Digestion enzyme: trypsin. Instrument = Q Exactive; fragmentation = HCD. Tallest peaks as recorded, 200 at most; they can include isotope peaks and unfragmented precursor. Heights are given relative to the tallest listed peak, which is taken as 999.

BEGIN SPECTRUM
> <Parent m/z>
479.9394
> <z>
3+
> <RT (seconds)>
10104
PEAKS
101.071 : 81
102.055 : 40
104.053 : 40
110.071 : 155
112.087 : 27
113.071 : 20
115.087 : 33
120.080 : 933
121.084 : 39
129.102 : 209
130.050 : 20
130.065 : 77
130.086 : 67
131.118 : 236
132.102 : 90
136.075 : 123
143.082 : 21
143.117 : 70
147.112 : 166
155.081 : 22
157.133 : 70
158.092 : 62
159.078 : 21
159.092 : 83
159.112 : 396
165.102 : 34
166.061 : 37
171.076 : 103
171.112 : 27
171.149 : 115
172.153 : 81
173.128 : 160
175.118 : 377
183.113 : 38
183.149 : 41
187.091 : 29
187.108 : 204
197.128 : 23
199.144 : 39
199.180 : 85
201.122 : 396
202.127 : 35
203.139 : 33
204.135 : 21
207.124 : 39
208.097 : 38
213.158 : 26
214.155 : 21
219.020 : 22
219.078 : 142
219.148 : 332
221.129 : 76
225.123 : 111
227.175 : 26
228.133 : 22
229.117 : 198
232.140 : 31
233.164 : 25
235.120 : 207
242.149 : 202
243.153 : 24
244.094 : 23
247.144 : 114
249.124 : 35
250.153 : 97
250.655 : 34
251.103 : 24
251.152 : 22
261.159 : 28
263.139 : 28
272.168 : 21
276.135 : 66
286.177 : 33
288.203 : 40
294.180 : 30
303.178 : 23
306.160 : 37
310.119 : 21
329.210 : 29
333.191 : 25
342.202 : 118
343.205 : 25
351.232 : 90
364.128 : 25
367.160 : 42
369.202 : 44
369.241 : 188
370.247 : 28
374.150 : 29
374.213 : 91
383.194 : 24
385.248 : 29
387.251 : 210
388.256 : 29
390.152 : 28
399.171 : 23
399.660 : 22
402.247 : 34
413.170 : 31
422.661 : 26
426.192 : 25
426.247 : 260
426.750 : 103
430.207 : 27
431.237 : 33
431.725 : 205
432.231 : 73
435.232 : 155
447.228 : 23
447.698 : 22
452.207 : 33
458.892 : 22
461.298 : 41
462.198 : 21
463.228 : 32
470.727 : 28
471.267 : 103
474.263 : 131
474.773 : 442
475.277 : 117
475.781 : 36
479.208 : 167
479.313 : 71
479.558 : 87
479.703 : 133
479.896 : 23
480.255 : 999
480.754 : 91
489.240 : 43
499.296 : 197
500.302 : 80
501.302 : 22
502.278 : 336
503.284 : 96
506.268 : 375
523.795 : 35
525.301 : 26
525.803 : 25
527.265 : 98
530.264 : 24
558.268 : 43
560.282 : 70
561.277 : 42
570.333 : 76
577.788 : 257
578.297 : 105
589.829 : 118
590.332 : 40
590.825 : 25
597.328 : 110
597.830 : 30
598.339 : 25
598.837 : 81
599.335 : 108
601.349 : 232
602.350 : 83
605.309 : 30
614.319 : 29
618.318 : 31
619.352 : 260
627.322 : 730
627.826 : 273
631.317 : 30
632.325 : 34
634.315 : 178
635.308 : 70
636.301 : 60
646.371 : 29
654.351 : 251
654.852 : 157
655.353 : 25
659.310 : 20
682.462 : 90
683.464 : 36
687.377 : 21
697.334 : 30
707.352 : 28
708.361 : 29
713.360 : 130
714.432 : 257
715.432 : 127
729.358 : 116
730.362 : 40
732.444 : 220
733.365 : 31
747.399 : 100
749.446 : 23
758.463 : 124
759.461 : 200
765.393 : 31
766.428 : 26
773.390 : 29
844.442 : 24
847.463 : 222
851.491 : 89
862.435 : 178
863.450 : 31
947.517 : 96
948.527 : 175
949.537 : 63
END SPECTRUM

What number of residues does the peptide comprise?
It has 12 residues.

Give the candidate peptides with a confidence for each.
LQFTPHLVPMVR
Posterior probability: 99%

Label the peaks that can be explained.
101.071,imm Q
104.053,imm M
110.071,imm H
112.087,imm R-17
120.080,imm F
121.084,imm F isotope
158.092,y1-17
175.118,y1
214.155,a2
225.123,b2-17
242.149,b2
243.153,b2 isotope
426.247,y7^2
426.750,y7^2 isotope
474.263,precursor-17^3
474.773,y8^2
475.277,y8^2 isotope
475.781,y8^2 2nd isotope
502.278,y4
503.284,y4 isotope
525.301,y9^2
525.803,y9^2 isotope
589.829,y10-18^2
590.332,y10-18^2 isotope
598.837,y10^2
599.335,y10^2 isotope
601.349,y5
602.350,y5 isotope
654.351,y11-17^2
654.852,y11-17^2 isotope
655.353,y11-17^2 2nd isotope
707.352,b6-17
714.432,y6
715.432,y6 isotope
851.491,y7
948.527,y8
949.537,y8 isotope

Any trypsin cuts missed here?
There are none.